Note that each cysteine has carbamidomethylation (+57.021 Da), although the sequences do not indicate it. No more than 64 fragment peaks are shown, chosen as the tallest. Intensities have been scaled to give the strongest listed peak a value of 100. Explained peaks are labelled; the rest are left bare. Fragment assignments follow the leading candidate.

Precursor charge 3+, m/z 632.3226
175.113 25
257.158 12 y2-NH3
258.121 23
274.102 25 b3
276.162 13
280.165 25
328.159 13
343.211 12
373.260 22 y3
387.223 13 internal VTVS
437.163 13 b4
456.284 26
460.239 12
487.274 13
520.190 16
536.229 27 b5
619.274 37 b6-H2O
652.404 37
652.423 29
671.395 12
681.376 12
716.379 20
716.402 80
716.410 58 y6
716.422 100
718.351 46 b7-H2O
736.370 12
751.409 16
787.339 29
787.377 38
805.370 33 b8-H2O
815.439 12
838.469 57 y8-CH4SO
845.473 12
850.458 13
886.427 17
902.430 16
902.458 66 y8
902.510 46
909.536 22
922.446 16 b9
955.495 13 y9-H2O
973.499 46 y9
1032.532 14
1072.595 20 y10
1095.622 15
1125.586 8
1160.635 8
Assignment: TGDYVTVSVAGEPVM(ox)VVR (0.90)
Formula: C82H135N21O28S
Calculated monoisotopic mass: 1893.9506 Da
Mass error: -2.4 ppm
Backbone bonds with an ion: 8 of 17
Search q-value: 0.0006

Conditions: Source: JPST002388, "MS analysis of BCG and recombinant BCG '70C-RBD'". Sample details: organism: Mycobacterium bovis BCG; medium: Sauton medium; extract: SDS-PAGE gel band, in-gel trypsin digest. Peptides were generated by digestion with trypsin. Which instrument? TripleTOF 5600.